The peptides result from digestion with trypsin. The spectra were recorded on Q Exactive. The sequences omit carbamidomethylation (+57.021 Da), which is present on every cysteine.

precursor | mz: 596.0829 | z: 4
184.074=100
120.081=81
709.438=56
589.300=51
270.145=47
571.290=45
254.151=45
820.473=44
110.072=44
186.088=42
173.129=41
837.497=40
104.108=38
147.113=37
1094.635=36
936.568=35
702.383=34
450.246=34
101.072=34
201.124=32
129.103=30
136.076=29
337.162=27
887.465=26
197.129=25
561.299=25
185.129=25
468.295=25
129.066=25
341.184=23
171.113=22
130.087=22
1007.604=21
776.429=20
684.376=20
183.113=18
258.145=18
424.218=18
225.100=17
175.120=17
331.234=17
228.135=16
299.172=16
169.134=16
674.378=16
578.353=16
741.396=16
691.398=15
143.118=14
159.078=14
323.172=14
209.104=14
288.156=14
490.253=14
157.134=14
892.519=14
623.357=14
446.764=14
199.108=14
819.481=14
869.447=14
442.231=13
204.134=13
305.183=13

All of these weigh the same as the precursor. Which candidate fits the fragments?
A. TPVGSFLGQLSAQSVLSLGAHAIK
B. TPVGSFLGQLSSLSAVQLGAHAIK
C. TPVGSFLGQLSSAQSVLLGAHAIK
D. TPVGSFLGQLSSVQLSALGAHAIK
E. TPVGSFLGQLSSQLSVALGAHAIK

TPVGSFLGQLSSLSAVQLGAHAIK, labeled B. Count the b and y ions that match: 10 for A, 14 for B, 10 for C, 10 for D and 10 for E.

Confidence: 99%
Matched peaks: 120.081 imm(F) | 709.438 y7 | 589.300 b6 | 270.145 LSS-H2O internal | 571.290 b6-H2O | 254.151 PVG internal | 820.473 y8-NH3 | 110.072 imm(H) | 186.088 GQ internal | 173.129 LS-CO internal | 837.497 y8 | 147.113 y1 | 1094.635 y11 | 936.568 y9 | 702.383 b7 | 101.072 imm(Q) | 201.124 LS internal | 129.103 y1-H2O | 337.162 GAHA internal | 887.465 b9 | 197.129 PV internal | 185.129 AI internal | 468.295 y4 | 129.066 GA internal | 341.184 PVGS internal | 171.113 a2 | 130.087 y1-NH3 | 1007.604 y10 | 684.376 b7-H2O | 183.113 LS-H2O internal | 258.145 SAV internal | 424.218 b5-H2O | 331.234 y3 | 228.135 VQ internal | 299.172 LGQ internal | 169.134 PV-CO internal | 741.396 b8-H2O | 691.398 y14 2+ | 159.078 SA internal | 209.104 AH internal | 288.156 LSS internal | 157.134 AI-CO internal | 199.108 b2 | 869.447 b9-H2O | 442.231 b5